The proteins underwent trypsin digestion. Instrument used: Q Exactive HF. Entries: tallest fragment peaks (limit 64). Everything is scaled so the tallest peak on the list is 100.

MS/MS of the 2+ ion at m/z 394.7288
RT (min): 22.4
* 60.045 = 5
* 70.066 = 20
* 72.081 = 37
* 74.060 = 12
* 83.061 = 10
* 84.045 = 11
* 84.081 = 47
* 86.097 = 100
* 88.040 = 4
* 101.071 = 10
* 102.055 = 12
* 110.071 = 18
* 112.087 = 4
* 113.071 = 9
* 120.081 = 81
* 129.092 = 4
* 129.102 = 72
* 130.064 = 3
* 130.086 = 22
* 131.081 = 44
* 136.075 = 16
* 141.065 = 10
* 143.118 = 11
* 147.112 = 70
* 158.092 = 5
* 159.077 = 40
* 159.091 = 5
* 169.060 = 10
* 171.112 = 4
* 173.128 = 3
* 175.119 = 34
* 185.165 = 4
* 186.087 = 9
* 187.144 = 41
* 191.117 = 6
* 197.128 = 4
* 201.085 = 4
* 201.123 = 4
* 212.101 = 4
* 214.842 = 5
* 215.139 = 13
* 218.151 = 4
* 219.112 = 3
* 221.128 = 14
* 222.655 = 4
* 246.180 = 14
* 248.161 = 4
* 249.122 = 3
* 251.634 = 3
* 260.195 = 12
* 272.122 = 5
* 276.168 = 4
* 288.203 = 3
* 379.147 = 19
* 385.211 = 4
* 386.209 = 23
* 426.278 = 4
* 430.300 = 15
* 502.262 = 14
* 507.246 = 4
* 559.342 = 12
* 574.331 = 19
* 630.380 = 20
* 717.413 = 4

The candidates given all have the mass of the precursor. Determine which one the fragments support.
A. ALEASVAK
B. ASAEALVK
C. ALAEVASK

B, sequence ASAEALVK. Totals of matched b and y ions: 4 for A, 7 for B and 3 for C.

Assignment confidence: very strong
Assignments:
immonium S	60.05
immonium V	72.08
immonium E-H2O	84.05
immonium K-NH3	84.08
immonium L/I	86.10
immonium E	102.06
y1-H2O+	129.10
y1-NH3+	130.09
a2+	131.08
b2-H2O+	141.07
y1+	147.11
b2+	159.08
int(AE)	201.09
b3-H2O+	212.10
y2+	246.18
int(AEA)	272.12
y4+	430.30
y5+	559.34
y6+	630.38
y7+	717.41